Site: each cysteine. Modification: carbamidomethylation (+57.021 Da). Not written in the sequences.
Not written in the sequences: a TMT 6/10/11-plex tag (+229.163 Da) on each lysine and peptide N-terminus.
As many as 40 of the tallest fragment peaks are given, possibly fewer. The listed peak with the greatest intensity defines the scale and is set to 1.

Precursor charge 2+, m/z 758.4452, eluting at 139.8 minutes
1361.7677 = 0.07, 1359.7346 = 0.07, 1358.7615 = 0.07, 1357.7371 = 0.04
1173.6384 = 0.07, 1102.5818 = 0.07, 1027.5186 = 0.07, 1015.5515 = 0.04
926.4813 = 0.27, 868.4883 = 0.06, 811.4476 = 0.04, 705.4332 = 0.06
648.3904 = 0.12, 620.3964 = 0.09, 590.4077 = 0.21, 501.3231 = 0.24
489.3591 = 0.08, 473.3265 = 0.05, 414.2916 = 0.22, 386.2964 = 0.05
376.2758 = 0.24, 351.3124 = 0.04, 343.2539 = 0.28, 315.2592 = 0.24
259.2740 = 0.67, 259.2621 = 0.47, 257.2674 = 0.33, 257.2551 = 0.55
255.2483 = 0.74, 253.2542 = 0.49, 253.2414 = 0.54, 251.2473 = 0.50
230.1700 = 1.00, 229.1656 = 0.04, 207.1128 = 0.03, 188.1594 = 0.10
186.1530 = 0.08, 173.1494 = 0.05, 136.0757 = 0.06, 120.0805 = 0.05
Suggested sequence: LASFYDTIK, probability 0.99
Modifications: only the fixed ones
Elemental formula: C66[13C]8H116N12[15N]2O19
Precursor error: +0.5 ppm
Bonds covered: 8 of 8
From protein: Cytochrome c oxidase assembly factor 7 (MGAL_10B046949, A0A8B6HBL3)
Position in protein: 46-54
Organism: Mytilus galloprovincialis
Residues whose order the peaks leave open: none
Peak annotations: 120.08 is immonium F, 136.08 is immonium Y, 230.17 is intact tag, 315.26 is a1, 343.25 is b1, 376.28 is y1, 386.30 is a2, 414.29 is b2, 473.33 is a3, 489.36 is y2, 501.32 is b3, 590.41 is y3, 620.40 is a4, 648.39 is b4, 705.43 is y4, 811.45 is b5, 868.49 is y5, 926.48 is b6, 1027.52 is b7, 1173.64 is y8

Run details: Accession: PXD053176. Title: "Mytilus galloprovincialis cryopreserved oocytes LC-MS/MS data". Sample: Mytilus galloprovincialis. Conditions of this sample: material: oocytes; multiplexed conditions: seawater control, DMSO 1.5 M, ethylene glycol 1.5 M, each cryoprotectant with flash freezing or monitored slow freezing; fraction: 6. The enzyme used for digestion was trypsin. MS used: LTQ Orbitrap Elite.